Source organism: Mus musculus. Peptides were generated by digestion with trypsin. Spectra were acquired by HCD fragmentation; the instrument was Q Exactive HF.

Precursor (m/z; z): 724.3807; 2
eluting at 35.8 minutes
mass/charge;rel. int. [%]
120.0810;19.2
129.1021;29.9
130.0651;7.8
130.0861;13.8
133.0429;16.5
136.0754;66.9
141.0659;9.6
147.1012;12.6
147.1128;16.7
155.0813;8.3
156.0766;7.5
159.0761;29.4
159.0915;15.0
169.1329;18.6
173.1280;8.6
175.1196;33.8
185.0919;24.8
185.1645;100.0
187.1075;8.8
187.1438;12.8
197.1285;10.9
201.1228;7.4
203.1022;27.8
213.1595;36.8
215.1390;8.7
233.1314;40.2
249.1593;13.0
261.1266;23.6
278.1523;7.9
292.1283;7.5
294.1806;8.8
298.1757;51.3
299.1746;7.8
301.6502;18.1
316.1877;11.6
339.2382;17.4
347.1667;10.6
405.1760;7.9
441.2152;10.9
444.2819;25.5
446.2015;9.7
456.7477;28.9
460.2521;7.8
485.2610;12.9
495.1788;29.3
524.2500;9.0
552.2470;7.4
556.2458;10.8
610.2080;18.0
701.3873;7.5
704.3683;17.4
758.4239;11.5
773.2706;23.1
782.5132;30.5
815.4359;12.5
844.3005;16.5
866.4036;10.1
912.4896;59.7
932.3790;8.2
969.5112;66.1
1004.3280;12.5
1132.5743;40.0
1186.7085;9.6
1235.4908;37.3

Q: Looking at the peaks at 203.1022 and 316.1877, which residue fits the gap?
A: The match is leucine or isoleucine (L/I): gap 113.0855, residue mass 113.0841.

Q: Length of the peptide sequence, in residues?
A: The peptide has 15 residues.

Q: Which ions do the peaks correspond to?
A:
175.1196	y1
347.1667	y3
460.2521	y4
701.3873	y7
758.4239	y8
815.4359	y9
912.4896	y10
456.7477	y10 2+
969.5112	y11
485.2610	y11 2+
1132.5743	y12
203.1022	b2
316.1877	b3
185.0919	b2-H2O
298.1757	b3-H2O
136.0754	imm(Y)

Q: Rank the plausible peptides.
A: TTIYGPGGGALLGDR
Match confidence: 0.99

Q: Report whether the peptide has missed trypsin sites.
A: There are none.